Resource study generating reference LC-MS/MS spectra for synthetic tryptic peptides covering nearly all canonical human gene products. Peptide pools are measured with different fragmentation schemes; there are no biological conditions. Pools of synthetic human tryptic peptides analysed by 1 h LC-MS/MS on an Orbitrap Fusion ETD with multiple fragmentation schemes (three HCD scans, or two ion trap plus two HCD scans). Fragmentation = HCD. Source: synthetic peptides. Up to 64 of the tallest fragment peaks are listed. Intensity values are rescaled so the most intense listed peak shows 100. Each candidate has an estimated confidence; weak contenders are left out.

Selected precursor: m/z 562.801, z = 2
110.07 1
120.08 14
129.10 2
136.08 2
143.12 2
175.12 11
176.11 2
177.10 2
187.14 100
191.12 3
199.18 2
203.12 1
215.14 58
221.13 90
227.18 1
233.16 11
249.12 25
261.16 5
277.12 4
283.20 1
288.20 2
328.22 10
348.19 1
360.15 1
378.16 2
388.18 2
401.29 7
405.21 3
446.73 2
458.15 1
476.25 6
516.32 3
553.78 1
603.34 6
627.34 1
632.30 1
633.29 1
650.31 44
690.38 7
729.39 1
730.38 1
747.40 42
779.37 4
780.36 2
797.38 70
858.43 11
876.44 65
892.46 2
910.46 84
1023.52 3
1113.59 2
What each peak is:
| m/z | ion |
|---|---|
| 175.12 | y1+ |
| 405.21 | y3+ |
| 476.25 | y4+ |
| 650.31 | y6+ |
| 797.38 | y7+ |
| 910.46 | y8+ |
| 215.14 | b2+ |
| 328.22 | b3+ |
| 388.18 | y3-NH3+ |
| 632.30 | y6-H2O+ |
| 779.37 | y7-H2O+ |
| 892.46 | y8-H2O+ |
| 446.73 | y8-H2O++ |
| 187.14 | a2+ |
| 199.18 | int. II-CO |
| 227.18 | int. II |
| 233.16 | int. IF-CO |
| 261.16 | int. IF |
| 348.19 | int. IFS |
| 120.08 | immonium F |
ID: TIIFSSATER
Confidence: very high
Modified residues: none
Formula: C49H81N13O17
Matched intensity: 59%
Order taken from the database: T1-I2, T8-E9